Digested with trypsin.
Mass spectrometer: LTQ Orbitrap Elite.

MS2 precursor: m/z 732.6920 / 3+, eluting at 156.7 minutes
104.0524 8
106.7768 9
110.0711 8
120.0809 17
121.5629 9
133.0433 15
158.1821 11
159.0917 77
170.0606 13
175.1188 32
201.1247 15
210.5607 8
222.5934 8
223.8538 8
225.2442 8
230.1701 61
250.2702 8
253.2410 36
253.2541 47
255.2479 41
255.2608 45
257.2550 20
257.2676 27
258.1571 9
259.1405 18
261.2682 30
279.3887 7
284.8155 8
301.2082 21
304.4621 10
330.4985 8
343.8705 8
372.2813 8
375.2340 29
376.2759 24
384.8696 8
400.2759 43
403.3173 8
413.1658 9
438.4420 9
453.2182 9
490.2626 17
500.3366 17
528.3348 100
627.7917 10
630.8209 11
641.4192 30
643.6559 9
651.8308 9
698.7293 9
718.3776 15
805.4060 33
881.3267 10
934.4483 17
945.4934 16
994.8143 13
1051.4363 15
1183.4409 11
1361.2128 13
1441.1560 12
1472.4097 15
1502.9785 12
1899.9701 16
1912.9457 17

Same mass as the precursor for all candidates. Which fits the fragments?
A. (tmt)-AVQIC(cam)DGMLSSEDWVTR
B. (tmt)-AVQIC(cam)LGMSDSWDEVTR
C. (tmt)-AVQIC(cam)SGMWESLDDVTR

(tmt)-AVQIC(cam)SGMWESLDDVTR, labeled C. Matched ions (b and y): 6 for A, 6 for B and 10 for C.

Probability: 0.99
Ion assignments: {"175.1188": "y1", "375.2340": "y3", "490.2626": "y4", "718.3776": "y6", "805.4060": "y7", "934.4483": "y8", "301.2082": "b1", "400.2759": "b2", "528.3348": "b3", "641.4192": "b4", "258.1571": "y2-H2O", "259.1405": "y2-NH3", "372.2813": "a2", "500.3366": "a3", "201.1247": "int(SL)", "104.0524": "imm M", "133.0433": "imm C(cam)", "159.0917": "imm W", "230.1701": "whole tag"}